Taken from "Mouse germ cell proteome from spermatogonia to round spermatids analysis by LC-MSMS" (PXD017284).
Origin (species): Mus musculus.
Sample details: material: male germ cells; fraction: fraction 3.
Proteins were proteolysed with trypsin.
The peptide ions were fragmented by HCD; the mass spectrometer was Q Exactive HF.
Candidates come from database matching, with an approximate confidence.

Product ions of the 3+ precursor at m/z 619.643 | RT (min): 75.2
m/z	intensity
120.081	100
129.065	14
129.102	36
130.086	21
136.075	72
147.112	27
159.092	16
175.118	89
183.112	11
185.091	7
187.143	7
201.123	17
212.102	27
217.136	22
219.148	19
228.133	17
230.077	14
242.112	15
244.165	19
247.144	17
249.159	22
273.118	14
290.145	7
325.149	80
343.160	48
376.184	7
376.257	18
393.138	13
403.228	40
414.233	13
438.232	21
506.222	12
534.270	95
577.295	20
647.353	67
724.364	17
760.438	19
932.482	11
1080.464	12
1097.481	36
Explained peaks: 175.12 (y1); 290.15 (y2); 403.23 (y3); 534.27 (y4); 647.35 (y5); 760.44 (y6); 438.23 (y7^2+); 932.48 (y8); 414.23 (b4); 577.30 (b5); 724.36 (b6); 1097.48 (b10); 273.12 (y2-17); 1080.46 (b10-17); 120.08 (immonium F); 136.08 (immonium Y)
Peptide: KGDIYFNSGDLLMIDR, 0.99
PTMs: none | Chemical formula: C82H129N21O26S | Explained intensity: 56% | From protein: Long-chain fatty acid transport protein 2 (Slc27a2, O35488) | Location: 456-471 | Species: Mus musculus | Neutral mass: 1855.907 Da | Residues the ladder does not order: K1-I4, N7-S8